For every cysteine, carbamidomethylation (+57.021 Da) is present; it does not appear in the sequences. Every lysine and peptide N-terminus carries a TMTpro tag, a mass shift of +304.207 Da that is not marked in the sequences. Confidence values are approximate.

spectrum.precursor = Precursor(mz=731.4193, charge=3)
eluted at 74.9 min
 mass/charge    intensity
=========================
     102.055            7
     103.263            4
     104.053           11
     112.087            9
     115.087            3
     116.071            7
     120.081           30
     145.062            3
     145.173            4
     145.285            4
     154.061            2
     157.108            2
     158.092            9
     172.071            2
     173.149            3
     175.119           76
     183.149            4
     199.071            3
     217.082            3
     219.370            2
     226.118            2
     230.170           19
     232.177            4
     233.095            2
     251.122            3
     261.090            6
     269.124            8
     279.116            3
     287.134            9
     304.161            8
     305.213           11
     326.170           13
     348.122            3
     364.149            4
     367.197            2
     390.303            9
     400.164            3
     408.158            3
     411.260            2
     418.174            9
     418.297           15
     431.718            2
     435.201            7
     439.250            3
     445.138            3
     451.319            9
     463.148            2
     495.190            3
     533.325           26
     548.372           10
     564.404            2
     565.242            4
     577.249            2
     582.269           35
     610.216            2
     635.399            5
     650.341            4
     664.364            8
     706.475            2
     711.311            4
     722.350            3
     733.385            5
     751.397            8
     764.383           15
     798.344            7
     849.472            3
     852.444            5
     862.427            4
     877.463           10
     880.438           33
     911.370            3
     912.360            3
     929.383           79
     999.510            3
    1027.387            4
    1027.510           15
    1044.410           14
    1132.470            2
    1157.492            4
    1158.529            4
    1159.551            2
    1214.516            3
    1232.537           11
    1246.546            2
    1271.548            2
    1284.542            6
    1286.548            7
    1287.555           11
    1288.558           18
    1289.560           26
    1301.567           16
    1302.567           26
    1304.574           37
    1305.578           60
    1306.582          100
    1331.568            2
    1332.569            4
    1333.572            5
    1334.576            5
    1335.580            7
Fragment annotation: b5 764.383; intact tag 305.213; y2 548.372; b6 877.463; y1 451.319; imm(E) 102.055; y3 635.399; b4 650.341; a6 849.472
Match: GSSNNIPIDILESPK
Estimated probability: 90%
Modified residues: only the fixed ones
Monoisotopic mass: 2191.2345 Da
Matched intensity: 7%
Backbone bonds with an ion: 6 of 14
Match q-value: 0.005
Neutral mass: 2191.236 Da
Residues whose order the peaks leave open: G1-N4, P7-E12

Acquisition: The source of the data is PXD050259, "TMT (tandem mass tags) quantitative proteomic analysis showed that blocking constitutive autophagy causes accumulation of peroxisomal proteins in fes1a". Biological source: Arabidopsis thaliana. Proteins were subjected to digestion with trypsin. How were the spectra acquired? On Q Exactive HF, using HCD.